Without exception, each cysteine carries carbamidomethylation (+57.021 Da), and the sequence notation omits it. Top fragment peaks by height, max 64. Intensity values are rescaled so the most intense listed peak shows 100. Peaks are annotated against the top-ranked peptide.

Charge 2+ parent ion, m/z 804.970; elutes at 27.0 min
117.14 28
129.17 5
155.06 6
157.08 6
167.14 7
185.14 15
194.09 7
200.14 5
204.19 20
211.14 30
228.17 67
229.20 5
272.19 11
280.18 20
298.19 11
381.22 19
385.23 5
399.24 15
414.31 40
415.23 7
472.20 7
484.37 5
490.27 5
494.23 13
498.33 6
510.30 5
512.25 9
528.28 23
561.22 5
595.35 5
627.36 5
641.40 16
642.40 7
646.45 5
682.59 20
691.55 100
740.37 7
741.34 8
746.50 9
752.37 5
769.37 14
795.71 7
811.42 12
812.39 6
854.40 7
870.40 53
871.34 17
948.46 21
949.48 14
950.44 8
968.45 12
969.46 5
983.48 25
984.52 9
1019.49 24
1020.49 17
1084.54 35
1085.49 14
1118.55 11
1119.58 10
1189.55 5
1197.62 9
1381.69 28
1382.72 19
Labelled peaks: 204.19 = y2 +GK; 414.31 = y4 +PI; 528.28 = y5 +N; 641.40 = y6 +L; 769.37 = y7 +Q; 385.23 = y7++; 870.40 = y8 +T; 983.48 = y9 +I; 1084.54 = y10 +T; 1197.62 = y11 +L; 1381.69 = y13 +PS; 691.55 = y13++; 228.17 = b2 +VQ; 968.45 = b9; 129.17 = y1-H2O; 510.30 = y5-H2O; 752.37 = y7-NH3; 682.59 = y13-H2O++; 746.50 = y14-H2O++; 211.14 = b2-NH3; 200.14 = a2; 415.23 = y4 isotope; 642.40 = y6 isotope; 871.34 = y8 isotope; 969.46 = b9 isotope; 984.52 = y9 isotope; 1085.49 = y10 isotope; 1382.72 = y13 isotope
Top hit: VQPSLTITQLNPIGK
P(correct): 99%
Not ruled out: none in contention
Modified residues: none; Elemental formula: C72H125N19O22; Matched intensity: 62%; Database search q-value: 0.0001; Observed mass: 1607.925 Da; Stretches of unproven order: V1-Q2, P3-S4, P12-I13, G14-K15

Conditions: Organisms in this study: Drosophila melanogaster and Homo sapiens. Sample details: strain: S2. The enzyme used for digestion was trypsin. The measurements were made on Orbitrap Fusion. MS2 resolution: low (0.5 m/z tolerance).